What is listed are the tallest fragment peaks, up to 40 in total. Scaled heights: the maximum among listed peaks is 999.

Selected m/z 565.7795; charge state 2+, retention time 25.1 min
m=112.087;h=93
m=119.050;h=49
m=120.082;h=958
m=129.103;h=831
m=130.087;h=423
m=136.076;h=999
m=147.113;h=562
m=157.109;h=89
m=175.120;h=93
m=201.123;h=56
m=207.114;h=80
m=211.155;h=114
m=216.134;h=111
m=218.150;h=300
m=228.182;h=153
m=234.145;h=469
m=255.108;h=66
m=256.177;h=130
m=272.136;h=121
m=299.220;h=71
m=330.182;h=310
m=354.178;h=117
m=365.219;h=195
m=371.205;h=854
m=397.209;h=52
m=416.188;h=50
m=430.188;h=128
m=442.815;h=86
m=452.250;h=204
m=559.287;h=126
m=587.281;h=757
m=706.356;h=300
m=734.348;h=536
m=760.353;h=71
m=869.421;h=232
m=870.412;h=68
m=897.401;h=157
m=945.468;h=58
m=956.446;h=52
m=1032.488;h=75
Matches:
1. RVN(deam)SEFYSK: 99%
Mods: deamidation on N3; Elemental formula: C50H75N13O17; Precursor error: +3.6 ppm; Protein match: FMN-binding protein (FUT82_10680, A0A0B7GSV5); Protein positions: 103-111; Residues whose order the peaks leave open: R1-V2, S4-E5
Identified fragments:
ion	m/z
y1	147.113
y2	234.145
y3	397.209
y6	760.353
b2	256.177
b3	371.205
b5	587.281
b6	734.348
y1-H2O	129.103
y1-NH3	130.087
y2-H2O	216.134
y8-H2O	956.446
b3-NH3	354.178
a2	228.182
a5	559.287
a6	706.356
imm R-NH3	112.087
imm F	120.082
imm Y	136.076

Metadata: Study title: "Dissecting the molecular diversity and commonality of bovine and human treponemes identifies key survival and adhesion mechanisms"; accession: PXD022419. Sample details: material: cell pellet. Proteolysis was carried out with trypsin. The experiment used Q Exactive as its mass spectrometer.